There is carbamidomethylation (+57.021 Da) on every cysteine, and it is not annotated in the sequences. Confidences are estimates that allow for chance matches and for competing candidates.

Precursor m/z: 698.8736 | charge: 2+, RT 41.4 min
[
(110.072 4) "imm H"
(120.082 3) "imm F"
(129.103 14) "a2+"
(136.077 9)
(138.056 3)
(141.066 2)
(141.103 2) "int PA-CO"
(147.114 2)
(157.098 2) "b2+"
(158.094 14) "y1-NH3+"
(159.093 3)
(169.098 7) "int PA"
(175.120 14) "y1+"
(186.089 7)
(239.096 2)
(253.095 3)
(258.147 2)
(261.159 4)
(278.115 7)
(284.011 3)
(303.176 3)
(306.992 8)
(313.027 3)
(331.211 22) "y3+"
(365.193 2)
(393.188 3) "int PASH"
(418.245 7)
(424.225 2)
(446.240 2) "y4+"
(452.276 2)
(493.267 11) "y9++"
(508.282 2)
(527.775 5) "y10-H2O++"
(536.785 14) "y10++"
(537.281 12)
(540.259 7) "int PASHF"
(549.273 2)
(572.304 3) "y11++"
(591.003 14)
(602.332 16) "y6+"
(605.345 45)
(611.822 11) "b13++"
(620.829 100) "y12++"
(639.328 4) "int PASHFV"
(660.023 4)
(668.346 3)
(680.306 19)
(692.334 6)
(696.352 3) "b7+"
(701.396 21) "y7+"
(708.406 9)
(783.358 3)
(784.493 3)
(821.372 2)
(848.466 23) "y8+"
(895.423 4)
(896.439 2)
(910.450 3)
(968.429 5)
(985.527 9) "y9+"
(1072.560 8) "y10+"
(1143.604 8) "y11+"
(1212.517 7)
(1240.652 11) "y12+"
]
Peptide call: GVPASHFVGVDGVR [very strong, 99%]
Modifications: none
Formula: C62H97N19O18
Calculated monoisotopic mass: 1395.7259 Da
Share of listed intensity explained: 61%
Neutral mass: 1395.733 Da

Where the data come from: The biological source of the sample is Homo sapiens. The peptide ions were fragmented by HCD.